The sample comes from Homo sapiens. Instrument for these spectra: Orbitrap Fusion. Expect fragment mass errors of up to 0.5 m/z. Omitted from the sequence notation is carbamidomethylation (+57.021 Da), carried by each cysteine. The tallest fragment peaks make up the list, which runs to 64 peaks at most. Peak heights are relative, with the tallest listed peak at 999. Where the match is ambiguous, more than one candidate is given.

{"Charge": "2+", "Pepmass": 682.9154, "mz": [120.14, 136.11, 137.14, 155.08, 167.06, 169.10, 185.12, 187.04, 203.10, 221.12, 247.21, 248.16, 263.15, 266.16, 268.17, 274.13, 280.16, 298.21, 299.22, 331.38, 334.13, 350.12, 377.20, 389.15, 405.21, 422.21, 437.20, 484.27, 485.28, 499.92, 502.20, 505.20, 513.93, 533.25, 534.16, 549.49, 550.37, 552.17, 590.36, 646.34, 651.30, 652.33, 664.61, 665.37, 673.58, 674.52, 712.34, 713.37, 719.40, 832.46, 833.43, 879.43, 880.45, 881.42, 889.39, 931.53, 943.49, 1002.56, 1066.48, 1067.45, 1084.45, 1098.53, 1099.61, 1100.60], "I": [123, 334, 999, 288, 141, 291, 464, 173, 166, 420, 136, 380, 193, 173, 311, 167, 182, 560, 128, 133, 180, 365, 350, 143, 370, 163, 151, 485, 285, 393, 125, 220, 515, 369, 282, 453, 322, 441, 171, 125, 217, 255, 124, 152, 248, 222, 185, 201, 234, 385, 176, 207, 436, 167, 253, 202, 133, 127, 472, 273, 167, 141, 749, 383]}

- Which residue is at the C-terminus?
  K = lysine.

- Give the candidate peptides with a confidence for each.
  K[+8.0142]EPAVLELEGK[+8.0142]K[+8.0142]
ID confidence: confident

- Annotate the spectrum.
  y1: 155.08
y5: 590.36
y6: 719.40
y7: 832.46
y8: 931.53
y9: 1002.56
y10: 1099.61
b2: 266.16
b5: 533.25
b6: 646.34
y1-H2O: 137.14
y2-NH3: 274.13
b2-H2O: 248.16
a5: 505.20
y7 iso1: 833.43
y10 iso1: 1100.60

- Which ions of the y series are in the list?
  y1, y5, y6, y7, y8, y9 and y10.

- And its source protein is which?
  Adenylyl cyclase-associated protein 1 (CAP1, Q01518), residues 317 to 328.